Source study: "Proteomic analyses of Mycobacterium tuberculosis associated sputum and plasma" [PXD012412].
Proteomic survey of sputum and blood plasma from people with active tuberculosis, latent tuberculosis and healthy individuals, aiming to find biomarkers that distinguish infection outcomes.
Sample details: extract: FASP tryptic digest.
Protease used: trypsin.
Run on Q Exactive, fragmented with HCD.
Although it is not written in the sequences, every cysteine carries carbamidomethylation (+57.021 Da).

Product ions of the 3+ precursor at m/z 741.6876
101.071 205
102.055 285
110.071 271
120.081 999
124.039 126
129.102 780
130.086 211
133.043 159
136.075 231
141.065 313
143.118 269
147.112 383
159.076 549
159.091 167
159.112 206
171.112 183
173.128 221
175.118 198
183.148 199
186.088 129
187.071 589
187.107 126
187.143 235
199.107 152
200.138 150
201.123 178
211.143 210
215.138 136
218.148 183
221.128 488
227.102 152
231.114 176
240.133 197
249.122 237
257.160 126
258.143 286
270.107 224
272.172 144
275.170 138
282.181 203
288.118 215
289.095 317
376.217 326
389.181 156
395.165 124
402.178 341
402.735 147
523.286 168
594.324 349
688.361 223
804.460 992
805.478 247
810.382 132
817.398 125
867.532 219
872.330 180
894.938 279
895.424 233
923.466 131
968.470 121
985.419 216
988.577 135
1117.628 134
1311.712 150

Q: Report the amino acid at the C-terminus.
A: K = lysine.

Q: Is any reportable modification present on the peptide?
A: None to report.

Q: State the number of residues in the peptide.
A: Peptide length = 20 residues.

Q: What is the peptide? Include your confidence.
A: GETFSCMVGHEALPLAFTQK (confident, 99%)

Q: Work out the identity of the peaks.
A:
101.071	immonium Q
102.055	immonium E
110.071	immonium H
120.081	immonium F
129.102	y1-H2O
130.086	y1-NH3
133.043	immonium C(cam)
147.112	y1
159.076	a2
183.148	internal LP-CO
187.071	b2
211.143	internal LP
221.128	internal TF-CO
231.114	internal MV
249.122	internal TF
257.160	y2-H2O
258.143	y2-NH3
270.107	b3-H2O
275.170	y2
282.181	internal ALP
288.118	b3
376.217	y3
395.165	internal GHEA
402.735	y7^2+
523.286	y4
594.324	y5
804.460	y7
894.938	y16^2+
968.470	y17^2+
988.577	y9
1117.628	y10
1311.712	y12

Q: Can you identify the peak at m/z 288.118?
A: You are looking at b3 at m/z 288.118, which corresponds to the first 3 residues (GET), charge 1+.

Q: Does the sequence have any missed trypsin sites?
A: Zero missed sites.